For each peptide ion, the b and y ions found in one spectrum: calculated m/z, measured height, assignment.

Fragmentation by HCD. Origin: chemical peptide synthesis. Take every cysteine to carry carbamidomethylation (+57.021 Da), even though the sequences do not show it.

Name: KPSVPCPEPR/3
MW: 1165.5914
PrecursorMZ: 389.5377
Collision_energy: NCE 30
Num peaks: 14
157.097 1 b3^2
175.119 15 y1
226.155 11 b2
249.637 11 y4^2
272.172 83 y2
313.187 2 b3
378.179 2 y6^2
401.214 5 y3
412.255 78 b4
498.267 100 y4
509.308 15 b5
658.298 5 y5
669.339 6 b6
755.350 2 y6

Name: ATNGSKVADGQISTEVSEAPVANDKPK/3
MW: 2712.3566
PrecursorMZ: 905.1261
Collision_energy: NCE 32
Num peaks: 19
147.113 15 y1
173.092 16 b2
244.166 24 y2
372.261 23 y3
470.267 15 y9^2
515.252 37 b11^2
571.794 14 b12^2
658.352 16 b7
672.367 27 y6
729.389 13 b8
844.416 14 b9
868.489 100 y8
939.526 37 y9
1029.496 67 b11
1068.568 24 y10
1142.580 29 b12
1155.600 61 y11
1254.669 23 y12
1383.711 14 y13

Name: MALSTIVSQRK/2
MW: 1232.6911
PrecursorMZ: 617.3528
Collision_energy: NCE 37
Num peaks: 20
147.113 5 y1
203.085 100 b2
303.214 6 y2
309.190 3 y5^2
316.169 28 b3
365.732 5 y6^2
403.201 4 b4
416.256 7 y7^2
431.272 7 y3
459.772 14 y8^2
504.249 3 b5
516.314 9 y9^2
518.305 46 y4
551.833 3 y10^2
617.373 94 y5
730.457 47 y6
831.505 49 y7
918.537 99 y8
1031.621 31 y9
1102.658 13 y10